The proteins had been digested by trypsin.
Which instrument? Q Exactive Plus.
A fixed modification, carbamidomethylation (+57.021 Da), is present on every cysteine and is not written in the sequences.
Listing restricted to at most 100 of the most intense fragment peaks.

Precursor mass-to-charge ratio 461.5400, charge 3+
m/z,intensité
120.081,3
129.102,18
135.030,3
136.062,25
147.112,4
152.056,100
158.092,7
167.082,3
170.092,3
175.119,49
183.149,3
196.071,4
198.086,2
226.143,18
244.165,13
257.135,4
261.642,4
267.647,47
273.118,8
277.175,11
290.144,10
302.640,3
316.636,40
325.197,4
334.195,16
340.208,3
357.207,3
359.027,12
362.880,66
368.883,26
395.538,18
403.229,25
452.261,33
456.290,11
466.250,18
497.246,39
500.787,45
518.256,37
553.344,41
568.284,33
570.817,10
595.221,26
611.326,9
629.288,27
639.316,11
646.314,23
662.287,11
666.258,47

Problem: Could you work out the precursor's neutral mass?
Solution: It comes to 1381.598 Da, via (m/z − 1.00728) × 3.

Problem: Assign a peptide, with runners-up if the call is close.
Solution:
- RVS(ph)GDAAQDLDR 99%

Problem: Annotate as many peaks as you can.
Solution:
| m/z | ion |
|---|---|
| 175.119 | y1 |
| 666.258 | b6 |
| 497.246 | b5-H3PO4 |
| 518.256 | y4 |
| 568.284 | b6-H3PO4 |
| 629.288 | y5-NH3 |
| 595.221 | b5 |
| 403.229 | y3 |
| 646.314 | y5 |
| 639.316 | b7-H3PO4 |
| 290.144 | y2 |
| 273.118 | y2-NH3 |
| 158.092 | y1-NH3 |
| 325.197 | b3-H3PO4 |
| 120.081 | b2-NH3 2+ |